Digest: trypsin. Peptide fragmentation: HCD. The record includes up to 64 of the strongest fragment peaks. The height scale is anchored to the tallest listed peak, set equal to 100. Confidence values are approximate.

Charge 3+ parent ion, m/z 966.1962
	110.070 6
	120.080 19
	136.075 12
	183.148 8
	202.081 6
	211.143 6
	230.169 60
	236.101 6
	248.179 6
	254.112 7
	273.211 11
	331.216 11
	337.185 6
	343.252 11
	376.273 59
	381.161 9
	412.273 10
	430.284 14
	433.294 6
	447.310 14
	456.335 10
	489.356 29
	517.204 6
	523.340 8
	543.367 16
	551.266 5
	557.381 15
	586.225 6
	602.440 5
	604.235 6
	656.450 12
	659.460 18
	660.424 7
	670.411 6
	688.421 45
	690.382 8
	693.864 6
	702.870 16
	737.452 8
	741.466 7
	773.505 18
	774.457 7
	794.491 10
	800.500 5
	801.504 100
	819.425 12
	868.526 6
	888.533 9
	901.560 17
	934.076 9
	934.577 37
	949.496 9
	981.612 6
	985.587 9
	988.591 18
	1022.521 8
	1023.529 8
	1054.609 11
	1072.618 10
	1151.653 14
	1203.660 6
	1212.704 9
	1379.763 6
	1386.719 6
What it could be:
1. (tmt)-IITMLPSSMNSIEVYSGANGILK(tmt): high, 99%
Mods: a TMT 6/10/11-plex tag on the N-terminus and a TMT 6/10/11-plex tag on K23
Calculated mass: 2895.5855 Da
Matched intensity: 61%
Cleavages seen: 17 of 22
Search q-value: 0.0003
Neutral mass: 2895.567 Da
Order not shown by the fragments: P6-S7, N10-I12, E13-V14, G17-A18
Labelled peaks: 376.273 is y1 | 489.356 is y2 | 602.440 is y3 | 659.460 is y4 | 773.505 is y5 | 901.560 is y7 | 988.591 is y8 | 1151.653 is y9 | 1379.763 is y11 | 690.382 is y11²⁺ | 343.252 is b1 | 456.335 is b2 | 557.381 is b3 | 688.421 is b4 | 801.504 is b5 | 985.587 is b7 | 1072.618 is b8 | 1203.660 is b9 | 670.411 is b4-H2O | 1054.609 is b8-H2O | 1386.719 is b11-H2O | 660.424 is a4 | 183.148 is int(LP-CO) | 202.081 is int(NS) | 211.143 is int(LP) | 517.204 is int(PSSMN) | 604.235 is int(PSSMNS) | 136.075 is imm Y | 230.169 is whole tag